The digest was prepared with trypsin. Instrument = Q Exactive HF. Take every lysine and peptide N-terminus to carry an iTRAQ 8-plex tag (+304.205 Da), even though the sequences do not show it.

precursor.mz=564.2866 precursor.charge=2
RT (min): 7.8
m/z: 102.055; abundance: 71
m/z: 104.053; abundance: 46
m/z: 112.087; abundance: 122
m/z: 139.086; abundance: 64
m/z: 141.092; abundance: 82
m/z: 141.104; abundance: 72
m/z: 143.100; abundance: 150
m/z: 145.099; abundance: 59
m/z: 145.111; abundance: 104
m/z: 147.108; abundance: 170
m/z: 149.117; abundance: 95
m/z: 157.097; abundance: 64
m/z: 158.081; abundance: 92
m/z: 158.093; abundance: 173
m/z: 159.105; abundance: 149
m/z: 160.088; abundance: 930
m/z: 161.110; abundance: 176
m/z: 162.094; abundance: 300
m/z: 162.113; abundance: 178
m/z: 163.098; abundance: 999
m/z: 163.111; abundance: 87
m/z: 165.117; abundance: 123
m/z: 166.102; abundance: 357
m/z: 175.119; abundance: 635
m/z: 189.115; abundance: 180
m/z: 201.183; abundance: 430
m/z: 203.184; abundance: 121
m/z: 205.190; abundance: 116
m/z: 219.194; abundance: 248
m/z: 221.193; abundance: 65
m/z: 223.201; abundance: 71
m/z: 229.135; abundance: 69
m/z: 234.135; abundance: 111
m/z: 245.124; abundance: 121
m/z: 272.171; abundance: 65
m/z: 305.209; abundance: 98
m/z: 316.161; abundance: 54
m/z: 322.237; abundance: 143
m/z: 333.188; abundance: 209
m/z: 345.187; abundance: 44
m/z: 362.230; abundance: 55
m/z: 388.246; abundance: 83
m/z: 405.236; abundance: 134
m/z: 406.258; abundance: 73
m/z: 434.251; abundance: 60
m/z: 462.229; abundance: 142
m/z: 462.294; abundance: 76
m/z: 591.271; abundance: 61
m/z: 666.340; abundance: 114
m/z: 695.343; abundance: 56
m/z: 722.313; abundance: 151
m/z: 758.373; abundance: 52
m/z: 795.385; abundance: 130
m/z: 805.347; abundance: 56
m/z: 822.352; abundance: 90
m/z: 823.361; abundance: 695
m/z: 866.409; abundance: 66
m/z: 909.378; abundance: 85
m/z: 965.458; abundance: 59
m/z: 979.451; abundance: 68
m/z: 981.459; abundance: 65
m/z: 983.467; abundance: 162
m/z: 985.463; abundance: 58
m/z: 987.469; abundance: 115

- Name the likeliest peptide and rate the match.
  1) TMEEASR | 0.99

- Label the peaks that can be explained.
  {"102.055": "imm E", "104.053": "imm M", "112.087": "imm R-NH3", "158.093": "y(1)-NH3", "175.119": "y(1)", "245.124": "y(2)-NH3", "305.209": "intact tag", "316.161": "y(3)-NH3", "333.188": "y(3)", "406.258": "b(1)", "462.229": "y(4)", "591.271": "y(5)", "666.340": "b(3)", "722.313": "y(6)", "795.385": "b(4)", "866.409": "b(5)"}

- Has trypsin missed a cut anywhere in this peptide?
  None present.